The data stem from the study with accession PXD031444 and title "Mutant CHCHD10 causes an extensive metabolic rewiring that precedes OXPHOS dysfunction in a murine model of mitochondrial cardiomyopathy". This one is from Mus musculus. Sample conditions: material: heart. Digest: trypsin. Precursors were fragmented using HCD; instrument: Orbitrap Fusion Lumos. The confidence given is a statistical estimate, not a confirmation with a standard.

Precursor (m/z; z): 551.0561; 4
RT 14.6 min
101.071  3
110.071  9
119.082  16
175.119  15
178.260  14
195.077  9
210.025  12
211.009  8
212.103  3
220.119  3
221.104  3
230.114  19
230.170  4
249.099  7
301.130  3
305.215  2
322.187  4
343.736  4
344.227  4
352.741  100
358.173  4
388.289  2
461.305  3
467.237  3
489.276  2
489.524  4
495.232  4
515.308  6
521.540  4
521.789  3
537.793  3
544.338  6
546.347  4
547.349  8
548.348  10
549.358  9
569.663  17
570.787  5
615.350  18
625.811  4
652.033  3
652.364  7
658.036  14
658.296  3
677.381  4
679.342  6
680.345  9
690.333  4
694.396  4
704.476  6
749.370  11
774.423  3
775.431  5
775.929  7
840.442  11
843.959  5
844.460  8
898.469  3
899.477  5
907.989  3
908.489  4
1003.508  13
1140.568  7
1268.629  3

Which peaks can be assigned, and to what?
y1 175.119
y3 704.476
y3++ 352.741
y7+++ 515.308
y8+++ 569.663
y9+++ 615.350
y10+++ 658.036
b2 230.114
b3 358.173
b4 495.232
b5 658.296
b9++ 749.370
y3-NH3++ 344.227
b2-H2O 212.103
a4 467.237
int HY 301.130
int EK[TMTpro]D 677.381
int YEK[TMTpro]D 840.442
immonium Q 101.071
immonium H 110.071
intact tag 305.215

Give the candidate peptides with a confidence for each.
TQQHYYEK[TMTpro]DPK[TMTpro]R
Probability: 98%